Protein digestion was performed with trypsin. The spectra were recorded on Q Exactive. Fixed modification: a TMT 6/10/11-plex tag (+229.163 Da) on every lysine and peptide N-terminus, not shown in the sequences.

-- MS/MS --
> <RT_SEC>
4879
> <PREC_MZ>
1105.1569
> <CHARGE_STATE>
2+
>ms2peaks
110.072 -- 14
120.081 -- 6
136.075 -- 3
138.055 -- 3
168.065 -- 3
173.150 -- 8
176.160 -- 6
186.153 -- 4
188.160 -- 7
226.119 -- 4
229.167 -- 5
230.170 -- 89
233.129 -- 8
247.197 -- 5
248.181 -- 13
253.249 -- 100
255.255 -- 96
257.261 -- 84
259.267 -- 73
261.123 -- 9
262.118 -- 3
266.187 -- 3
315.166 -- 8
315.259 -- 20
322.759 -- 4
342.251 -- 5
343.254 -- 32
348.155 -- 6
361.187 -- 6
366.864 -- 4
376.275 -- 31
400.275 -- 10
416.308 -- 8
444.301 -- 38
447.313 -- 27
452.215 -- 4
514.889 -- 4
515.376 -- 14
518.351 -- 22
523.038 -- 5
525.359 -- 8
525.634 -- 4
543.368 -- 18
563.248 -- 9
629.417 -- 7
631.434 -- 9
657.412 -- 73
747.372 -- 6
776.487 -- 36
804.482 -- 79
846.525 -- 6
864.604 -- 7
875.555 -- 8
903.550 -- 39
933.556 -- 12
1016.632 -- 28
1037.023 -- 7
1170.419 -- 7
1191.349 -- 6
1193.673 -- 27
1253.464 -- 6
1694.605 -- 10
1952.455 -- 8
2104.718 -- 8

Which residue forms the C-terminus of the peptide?
Lysine [K].

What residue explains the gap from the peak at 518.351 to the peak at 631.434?
Spacing 113.083 -> leucine or isoleucine (L/I), residue mass 113.084.

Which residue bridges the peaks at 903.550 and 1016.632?
The step is 113.082; leucine or isoleucine (L/I) has residue mass 113.084 and matches it.

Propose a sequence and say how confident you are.
LTVNFVLPYSSQLAAK
Reliability: 99%

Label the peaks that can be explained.
- 120.08: F immonium
- 136.08: Y immonium
- 230.17: intact tag
- 233.13: internal PY-CO
- 261.12: internal PY
- 262.12: internal NF
- 315.17: internal TVN
- 315.26: a1+
- 343.25: b1+
- 348.16: internal PYS
- 361.19: internal VNF
- 376.28: y1+
- 416.31: a2+
- 444.30: b2+
- 447.31: y2+
- 515.38: a3+
- 518.35: y3+
- 525.36: b3-H2O+
- 543.37: b3+
- 563.25: internal PYSSQ
- 629.42: a4+
- 631.43: y4+
- 657.41: b4+
- 776.49: a5+
- 804.48: b5+
- 846.53: y6+
- 875.56: a6+
- 903.55: b6+
- 933.56: y7+
- 1016.63: b7+
- 1193.67: y9+

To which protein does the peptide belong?
ATP synthase subunit delta', mitochondrial (Q41000, Pisum sativum), residues 67 to 82 (other genes whose proteins hold it: 1).